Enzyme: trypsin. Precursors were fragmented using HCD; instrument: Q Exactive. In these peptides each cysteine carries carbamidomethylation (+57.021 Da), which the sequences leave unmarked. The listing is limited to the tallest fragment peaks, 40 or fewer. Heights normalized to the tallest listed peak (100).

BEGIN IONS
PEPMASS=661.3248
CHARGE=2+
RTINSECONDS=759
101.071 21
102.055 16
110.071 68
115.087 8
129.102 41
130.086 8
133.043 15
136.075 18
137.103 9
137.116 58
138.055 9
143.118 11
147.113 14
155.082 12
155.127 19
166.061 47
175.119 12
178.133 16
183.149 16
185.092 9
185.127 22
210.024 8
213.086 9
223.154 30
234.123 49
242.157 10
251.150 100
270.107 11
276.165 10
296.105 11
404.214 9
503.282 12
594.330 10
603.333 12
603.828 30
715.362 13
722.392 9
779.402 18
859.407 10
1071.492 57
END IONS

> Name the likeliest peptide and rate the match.
1. LHPDGSPDVAGEK (prob. 0.99)

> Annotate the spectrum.
102.055 [imm(E)]; 110.071 [imm(H)]; 129.102 [y1-H2O]; 130.086 [y1-NH3]; 147.113 [y1]; 223.154 [a2]; 251.150 [b2]; 270.107 [internal PDG]; 404.214 [y4]; 503.282 [y5]; 715.362 [y7]; 859.407 [y9]; 1071.492 [y11]